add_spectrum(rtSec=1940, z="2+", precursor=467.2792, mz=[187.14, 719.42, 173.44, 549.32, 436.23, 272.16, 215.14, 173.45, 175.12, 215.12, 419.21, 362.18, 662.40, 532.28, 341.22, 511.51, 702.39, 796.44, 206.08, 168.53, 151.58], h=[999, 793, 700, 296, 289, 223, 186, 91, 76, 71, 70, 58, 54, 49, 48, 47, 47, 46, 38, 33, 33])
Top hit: TLGLIGFGR
Confidence: firm
Formula: C43H72N12O11
Monoisotopic mass: 932.5444 Da
Mass error: -0.5 ppm
Matched intensity: 77%
From protein: D-3-phosphoglycerate dehydrogenase (serA, Q18AJ3)
Taxon: Clostridioides difficile
Neutral mass: 932.544 Da
Order not shown by the fragments: T1-L2, G6-G8
Explained peaks: 175.12: y1, 187.14: a2, 215.12: y2-NH3, 215.14: b2, 272.16: b3, 341.22: internal GLIG, 362.18: y3-NH3, 419.21: y4-NH3, 436.23: y4, 532.28: y5-NH3, 549.32: y5, 662.40: y6, 702.39: y7-NH3, 719.42: y7

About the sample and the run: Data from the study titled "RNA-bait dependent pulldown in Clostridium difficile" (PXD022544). The biological material was derived from Clostridioides difficile 630. Recorded for this sample: strain: 630; material: cell lysate; extract: RNA-bait pull-down eluate (streptavidin beads). Digestion: trypsin. The fragmentation method was HCD, and the measurements were made on Orbitrap Fusion.